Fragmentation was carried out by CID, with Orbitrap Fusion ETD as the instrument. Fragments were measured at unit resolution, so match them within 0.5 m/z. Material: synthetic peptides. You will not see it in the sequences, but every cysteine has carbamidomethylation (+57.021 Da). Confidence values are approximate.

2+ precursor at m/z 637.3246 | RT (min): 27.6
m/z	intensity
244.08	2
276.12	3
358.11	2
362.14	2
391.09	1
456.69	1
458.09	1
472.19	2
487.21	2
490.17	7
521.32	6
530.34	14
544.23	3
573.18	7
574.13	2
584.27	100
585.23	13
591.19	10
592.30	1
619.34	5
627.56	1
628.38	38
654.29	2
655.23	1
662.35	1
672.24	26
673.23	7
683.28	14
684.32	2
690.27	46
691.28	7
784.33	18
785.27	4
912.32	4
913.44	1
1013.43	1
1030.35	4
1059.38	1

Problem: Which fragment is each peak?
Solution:
* 244.08 = y2
* 358.11 = y3
* 472.19 = b4-H2O
* 487.21 = y4
* 490.17 = b4
* 521.32 = y9-H2O++
* 530.34 = y9++
* 573.18 = b5-H2O
* 584.27 = y5
* 585.23 = y5 isotope
* 591.19 = b5
* 592.30 = b5 isotope
* 628.38 = prec-H2O++
* 672.24 = b6-H2O
* 683.28 = y6
* 684.32 = y6 isotope
* 690.27 = b6
* 691.28 = b6 isotope
* 784.33 = y7
* 785.27 = y7 isotope
* 912.32 = y8
* 913.44 = y8 isotope
* 1030.35 = b9

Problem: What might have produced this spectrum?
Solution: VDFQTVPENPK - 99%

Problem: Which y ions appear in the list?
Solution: y2, y3, y4, y5, y6, y7, y8 and y9.